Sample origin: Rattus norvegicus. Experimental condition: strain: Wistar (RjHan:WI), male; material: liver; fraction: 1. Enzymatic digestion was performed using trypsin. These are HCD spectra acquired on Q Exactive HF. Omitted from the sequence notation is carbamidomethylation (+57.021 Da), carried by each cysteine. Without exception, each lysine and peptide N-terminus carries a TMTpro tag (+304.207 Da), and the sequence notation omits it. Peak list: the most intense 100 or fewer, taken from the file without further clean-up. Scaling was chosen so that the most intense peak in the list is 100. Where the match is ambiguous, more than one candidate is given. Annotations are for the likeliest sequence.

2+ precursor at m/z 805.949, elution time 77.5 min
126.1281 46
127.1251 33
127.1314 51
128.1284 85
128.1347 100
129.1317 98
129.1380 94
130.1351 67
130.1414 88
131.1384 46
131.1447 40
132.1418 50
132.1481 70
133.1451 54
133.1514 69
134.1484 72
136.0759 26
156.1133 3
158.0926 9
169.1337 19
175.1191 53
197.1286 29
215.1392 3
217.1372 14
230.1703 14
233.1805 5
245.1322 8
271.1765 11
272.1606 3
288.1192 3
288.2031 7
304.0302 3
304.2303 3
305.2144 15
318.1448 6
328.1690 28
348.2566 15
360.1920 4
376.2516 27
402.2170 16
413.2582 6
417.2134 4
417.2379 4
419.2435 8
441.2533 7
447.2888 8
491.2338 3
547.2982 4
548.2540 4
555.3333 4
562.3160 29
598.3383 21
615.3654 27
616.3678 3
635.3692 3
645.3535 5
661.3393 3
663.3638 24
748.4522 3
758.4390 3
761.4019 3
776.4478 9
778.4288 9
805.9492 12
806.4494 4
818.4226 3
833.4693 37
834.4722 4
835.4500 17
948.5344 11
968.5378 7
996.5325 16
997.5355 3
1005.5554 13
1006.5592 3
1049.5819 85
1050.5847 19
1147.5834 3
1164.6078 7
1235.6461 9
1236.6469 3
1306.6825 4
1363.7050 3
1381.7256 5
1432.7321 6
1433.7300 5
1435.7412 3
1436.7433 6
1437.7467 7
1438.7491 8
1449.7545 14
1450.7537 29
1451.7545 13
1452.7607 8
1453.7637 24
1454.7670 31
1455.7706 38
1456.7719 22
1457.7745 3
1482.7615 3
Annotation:
| m/z | ion |
|---|---|
| 128.1347 | reporter |
| 129.1317 | reporter |
| 129.1380 | reporter |
| 130.1414 | reporter |
| 1049.5819 | y9 |
| 128.1284 | reporter |
| 134.1484 | reporter |
| 132.1481 | reporter |
| 133.1514 | reporter |
| 130.1351 | reporter |
| 133.1451 | reporter |
| 175.1191 | y1 |
| 127.1314 | reporter |
| 132.1418 | reporter |
| 126.1281 | reporter |
| 131.1384 | reporter |
| 131.1447 | reporter |
| 833.4693 | b6 |
| 127.1251 | reporter |
| 562.3160 | b3 |
| 197.1286 | internal PV |
| 328.1690 | internal PVM |
| 376.2516 | b1 |
| 615.3654 | y5 |
| 136.0759 | immonium Y |
| 663.3638 | b4 |
| 598.3383 | y5-NH3 |
| 1050.5847 | y9 13C |
| 169.1337 | internal PV-CO |
| 835.4500 | y7 |
| 402.2170 | y3-NH3 |
| 996.5325 | b7 |
| 305.2144 | tag ion |
| 348.2566 | a1 |
| 217.1372 | internal MI-CO |
| 805.9492 | precursor^2 |
| 271.1765 | y2-NH3 |
| 948.5344 | y8 |
| 776.4478 | b5 |
| 778.4288 | y6 |
| 158.0926 | y1-NH3 |
| 1235.6461 | y11 |
| 419.2435 | y3 |
| 447.2888 | b2 |
| 245.1322 | internal MI |
| 1164.6078 | y10 |
| 288.2031 | y2 |
| 441.2533 | internal PVMI |
| 968.5378 | a7 |
| 318.1448 | internal GYP |
| 645.3535 | b4-H2O |
| 834.4722 | b6 13C |
| 806.4494 | precursor^2 13C |
| 417.2134 | internal GYPV |
| 360.1920 | internal YPV |
| 748.4522 | a5 |
| 288.1192 | internal ADT |
| 616.3678 | y5 13C |
| 215.1392 | internal TI |
| 761.4019 | y6-NH3 |
| 818.4226 | y7-NH3 |
| 758.4390 | b5-H2O |
| 272.1606 | internal TIG |
| 491.2338 | internal YPVM |
| 635.3692 | a4 |
| 1147.5834 | y10-NH3 |
| 1236.6469 | y11 13C |
| 997.5355 | b7 13C |
Candidate: AADTIGYPVMIR (prob. 0.99)
Mods: only the fixed ones | Chemical formula: C66[13C]7H120N16[15N]2O20S | Monoisotopic mass: 1609.8823 Da | Protein: Carbamoyl-phosphate synthase [ammonia], mitochondrial (Cps1, P07756) | Residues: 576-587 | Order not fixed by the main ion series: P8-V9